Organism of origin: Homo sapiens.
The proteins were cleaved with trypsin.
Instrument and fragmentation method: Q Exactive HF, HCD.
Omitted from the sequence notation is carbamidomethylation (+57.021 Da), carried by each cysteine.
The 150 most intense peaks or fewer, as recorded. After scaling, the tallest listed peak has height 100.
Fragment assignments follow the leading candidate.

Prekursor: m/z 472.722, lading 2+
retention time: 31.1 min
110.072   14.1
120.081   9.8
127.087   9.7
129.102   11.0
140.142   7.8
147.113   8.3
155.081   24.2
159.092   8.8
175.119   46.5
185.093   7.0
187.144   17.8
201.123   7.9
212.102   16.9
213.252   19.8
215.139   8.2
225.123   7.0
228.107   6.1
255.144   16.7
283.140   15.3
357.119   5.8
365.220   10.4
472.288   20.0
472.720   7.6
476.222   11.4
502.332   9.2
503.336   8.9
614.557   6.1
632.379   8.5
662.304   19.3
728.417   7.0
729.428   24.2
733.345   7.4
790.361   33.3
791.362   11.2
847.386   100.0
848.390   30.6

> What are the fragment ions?
175.119 = y1, 476.222 = y3, 662.304 = y4, 733.345 = y5, 790.361 = y6, 847.386 = y7, 155.081 = b2, 212.102 = b3, 283.140 = b4, 127.087 = a2, 255.144 = a4, 472.720 = precursor++, 159.092 = immonium W, 791.362 = y6 iso1, 848.390 = y7 iso1

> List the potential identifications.
PGGAWWDR
Conf.: 0.99

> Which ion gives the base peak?
m/z 847.386 is labelled y7, which refers to the last 7 residues (GGAWWDR), charge 1+.